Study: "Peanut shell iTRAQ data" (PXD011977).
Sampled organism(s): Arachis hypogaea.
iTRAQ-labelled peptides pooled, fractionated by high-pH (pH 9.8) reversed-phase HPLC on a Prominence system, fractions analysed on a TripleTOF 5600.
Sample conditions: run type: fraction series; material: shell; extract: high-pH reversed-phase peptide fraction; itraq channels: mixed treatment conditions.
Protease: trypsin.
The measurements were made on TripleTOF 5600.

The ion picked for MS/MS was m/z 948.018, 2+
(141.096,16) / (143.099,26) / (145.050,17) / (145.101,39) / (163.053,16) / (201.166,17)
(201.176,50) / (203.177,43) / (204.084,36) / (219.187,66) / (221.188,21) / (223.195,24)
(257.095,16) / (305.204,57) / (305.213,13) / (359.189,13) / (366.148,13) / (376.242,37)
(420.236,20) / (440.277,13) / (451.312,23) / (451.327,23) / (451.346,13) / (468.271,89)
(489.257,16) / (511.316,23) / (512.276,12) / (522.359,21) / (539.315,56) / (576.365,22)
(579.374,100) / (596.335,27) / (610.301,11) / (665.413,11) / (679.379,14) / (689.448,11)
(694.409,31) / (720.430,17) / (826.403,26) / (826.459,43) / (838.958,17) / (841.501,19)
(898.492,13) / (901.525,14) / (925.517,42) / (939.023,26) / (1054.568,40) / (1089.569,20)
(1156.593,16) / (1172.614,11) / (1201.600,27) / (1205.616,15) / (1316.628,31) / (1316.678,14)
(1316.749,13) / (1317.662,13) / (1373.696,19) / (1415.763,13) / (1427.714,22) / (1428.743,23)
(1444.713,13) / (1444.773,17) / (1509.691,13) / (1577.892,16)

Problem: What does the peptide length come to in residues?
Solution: Its length is 12 residues.

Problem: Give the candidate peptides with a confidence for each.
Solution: (itraq8)-YAGTEVEFN(deam)GAK(itraq8), probability 99%

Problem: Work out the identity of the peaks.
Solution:
  305.21 tag ion
  440.28 a1
  451.31 y1
  468.27 b1
  511.32 a2
  522.36 y2
  539.32 b2
  579.37 y3
  596.34 b3
  679.38 b4-H2O
  694.41 y4
  1201.60 b8
  1316.63 b9
  1427.71 y11
  1444.71 b11

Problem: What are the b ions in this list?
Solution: b1, b2, b3, b8, b9 and b11.